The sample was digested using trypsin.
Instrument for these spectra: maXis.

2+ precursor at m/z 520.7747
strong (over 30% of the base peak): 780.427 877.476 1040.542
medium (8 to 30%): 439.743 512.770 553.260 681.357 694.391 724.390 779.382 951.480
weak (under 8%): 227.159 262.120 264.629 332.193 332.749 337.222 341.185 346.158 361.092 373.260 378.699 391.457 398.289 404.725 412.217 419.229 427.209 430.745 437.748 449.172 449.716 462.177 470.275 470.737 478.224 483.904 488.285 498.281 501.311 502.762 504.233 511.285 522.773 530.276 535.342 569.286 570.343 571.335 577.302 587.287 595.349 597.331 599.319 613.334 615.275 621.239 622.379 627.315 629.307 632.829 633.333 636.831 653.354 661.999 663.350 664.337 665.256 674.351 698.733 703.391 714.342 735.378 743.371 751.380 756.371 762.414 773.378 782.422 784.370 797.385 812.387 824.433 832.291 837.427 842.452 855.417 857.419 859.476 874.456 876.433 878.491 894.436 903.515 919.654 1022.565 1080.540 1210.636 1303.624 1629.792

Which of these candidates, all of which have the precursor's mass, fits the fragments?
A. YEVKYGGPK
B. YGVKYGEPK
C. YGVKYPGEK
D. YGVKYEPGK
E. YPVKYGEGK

Chosen: E (YPVKYGEGK).

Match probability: 99%
Fragment assignments: 332.193 a3, 341.185 y6 2+, 470.275 b4-H2O, 488.285 b4, 553.260 y5, 633.333 b5-H2O, 663.350 y6-H2O, 664.337 y6-NH3, 674.351 PVKYGE internal, 681.357 y6, 762.414 y7-H2O, 780.427 y7, 837.427 b7, 859.476 y8-H2O, 876.433 b8-H2O, 877.476 y8, 894.436 b8, 1040.542 p